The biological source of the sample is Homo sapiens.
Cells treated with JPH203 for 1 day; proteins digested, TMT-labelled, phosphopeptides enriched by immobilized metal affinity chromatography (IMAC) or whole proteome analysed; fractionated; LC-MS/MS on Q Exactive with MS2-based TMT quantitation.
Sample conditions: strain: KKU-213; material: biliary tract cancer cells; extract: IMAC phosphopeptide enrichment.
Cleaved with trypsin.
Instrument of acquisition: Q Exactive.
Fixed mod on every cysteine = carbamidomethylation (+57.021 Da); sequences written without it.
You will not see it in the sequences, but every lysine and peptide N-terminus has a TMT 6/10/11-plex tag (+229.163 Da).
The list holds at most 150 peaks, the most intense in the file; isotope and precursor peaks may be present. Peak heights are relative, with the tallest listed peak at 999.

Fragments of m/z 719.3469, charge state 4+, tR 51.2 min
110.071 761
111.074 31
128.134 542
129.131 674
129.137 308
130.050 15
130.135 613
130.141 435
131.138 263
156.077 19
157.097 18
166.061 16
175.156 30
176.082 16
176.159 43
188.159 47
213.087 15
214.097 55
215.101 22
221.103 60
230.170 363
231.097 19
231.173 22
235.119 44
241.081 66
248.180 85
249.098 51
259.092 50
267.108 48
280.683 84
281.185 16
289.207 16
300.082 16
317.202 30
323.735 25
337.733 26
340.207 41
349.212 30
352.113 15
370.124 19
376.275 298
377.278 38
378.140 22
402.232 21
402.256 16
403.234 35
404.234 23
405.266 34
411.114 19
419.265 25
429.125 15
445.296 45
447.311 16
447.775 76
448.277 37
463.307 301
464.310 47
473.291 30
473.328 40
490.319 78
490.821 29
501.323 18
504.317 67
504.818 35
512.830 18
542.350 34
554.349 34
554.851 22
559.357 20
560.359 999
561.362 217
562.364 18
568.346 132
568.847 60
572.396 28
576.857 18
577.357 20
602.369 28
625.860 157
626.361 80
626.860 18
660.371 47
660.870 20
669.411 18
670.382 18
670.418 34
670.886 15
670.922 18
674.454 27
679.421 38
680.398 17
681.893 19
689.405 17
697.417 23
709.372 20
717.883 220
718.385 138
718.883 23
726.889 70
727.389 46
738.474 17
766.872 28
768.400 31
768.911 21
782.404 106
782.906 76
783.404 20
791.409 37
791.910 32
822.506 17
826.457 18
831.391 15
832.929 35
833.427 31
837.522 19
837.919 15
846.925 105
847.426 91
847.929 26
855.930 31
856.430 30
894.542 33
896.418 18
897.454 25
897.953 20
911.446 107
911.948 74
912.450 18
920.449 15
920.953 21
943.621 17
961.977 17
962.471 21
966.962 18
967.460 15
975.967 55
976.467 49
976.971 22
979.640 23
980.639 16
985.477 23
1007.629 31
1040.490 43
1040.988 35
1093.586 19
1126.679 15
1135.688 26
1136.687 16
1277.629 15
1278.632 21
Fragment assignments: 110.071 H immonium | 111.074 H immonium M+1 | 128.134 reporter | 129.131 reporter | 129.137 reporter | 130.135 reporter | 130.141 reporter | 131.138 reporter | 230.170 tag ion | 231.097 int(EE-CO) | 231.173 tag ion M+1 | 235.119 int(HP) | 241.081 int(EE-H2O) | 249.098 int(EH-H2O) | 259.092 int(EE) | 267.108 int(EH) | 280.683 y3++ | 281.185 y3++ M+1 | 289.207 a1 | 317.202 b1 | 337.733 b2++ | 340.207 y4-H2O++ | 349.212 y4++ | 376.275 y1 | 377.278 y1 M+1 | 419.265 b3++ | 445.296 y2-H2O | 447.775 b4++ | 448.277 b4++ M+1 | 463.307 y2 | 464.310 y2 M+1 | 504.317 b5++ | 504.818 b5++ M+1 | 542.350 y3-H2O | 560.359 y3 | 561.362 y3 M+1 | 562.364 y3 M+2 | 568.346 b6++ | 568.847 b6++ M+1 | 625.860 b7++ | 626.361 b7++ M+1 | 626.860 b7++ M+2 | 660.371 b8-H3PO4++ | 660.870 b8-H3PO4++ M+1 | 674.454 b2 | 697.417 y4 | 766.872 b9++ | 782.404 b10-H3PO4++ | 782.906 b10-H3PO4++ M+1 | 783.404 b10-H3PO4++ M+2 | 826.457 y5 | 831.391 b10++ | 837.522 b3 | 846.925 b11-H3PO4++ | 847.426 b11-H3PO4++ M+1 | 847.929 b11-H3PO4++ M+2 | 894.542 b4 | 911.446 b12-H3PO4++ | 911.948 b12-H3PO4++ M+1 | 912.450 b12-H3PO4++ M+2 | 975.967 b13-H3PO4++ | 976.467 b13-H3PO4++ M+1 | 976.971 b13-H3PO4++ M+2 | 1007.629 b5 | 1040.490 b14-H3PO4++ | 1040.988 b14-H3PO4++ M+1 | 1135.688 b6 | 1136.687 b6 M+1
Candidate: SKYGLQDS[+79.9663]DEEEEEHPSK (99%)
Chemical formula: C111[13C]12H192N26[15N]3O47P
Theoretical neutral mass: 2873.3577 Da
Precursor mass error: +0.3 ppm
Matched intensity: 77%
Bonds covered: 14 of 17
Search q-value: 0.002
Protein: Nuclear pore complex protein Nup98-Nup96 (NUP98, P52948)